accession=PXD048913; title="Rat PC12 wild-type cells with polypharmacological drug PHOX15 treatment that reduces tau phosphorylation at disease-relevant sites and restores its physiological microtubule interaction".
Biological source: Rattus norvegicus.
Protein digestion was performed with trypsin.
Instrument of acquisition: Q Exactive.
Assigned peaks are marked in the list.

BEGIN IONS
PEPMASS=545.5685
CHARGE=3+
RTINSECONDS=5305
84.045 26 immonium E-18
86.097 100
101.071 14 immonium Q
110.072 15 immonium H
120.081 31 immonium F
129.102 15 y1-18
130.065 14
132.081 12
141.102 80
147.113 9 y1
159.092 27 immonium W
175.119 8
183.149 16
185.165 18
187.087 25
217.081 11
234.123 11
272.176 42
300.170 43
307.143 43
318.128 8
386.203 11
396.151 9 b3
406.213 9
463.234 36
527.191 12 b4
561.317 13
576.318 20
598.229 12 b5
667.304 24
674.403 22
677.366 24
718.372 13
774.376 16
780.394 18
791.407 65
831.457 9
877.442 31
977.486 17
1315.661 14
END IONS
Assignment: HEEMAQAFEDWNK
Confidence in the match: 0.90
Elemental formula: C71H99N19O24S; Theoretical neutral mass: 1633.6831 Da; Precursor mass error: +0.3 ppm; Intensity explained: 18%
Probable second peptide in the scan: LWNTLGVC(cam)K, 2+, precursor 545.79. Ions: 300.170 is b2, 307.143 is y2, 406.213 is y3, 463.234 is y4, 576.318 is y5, 677.366 is y6, 791.407 is y7, 977.486 is y8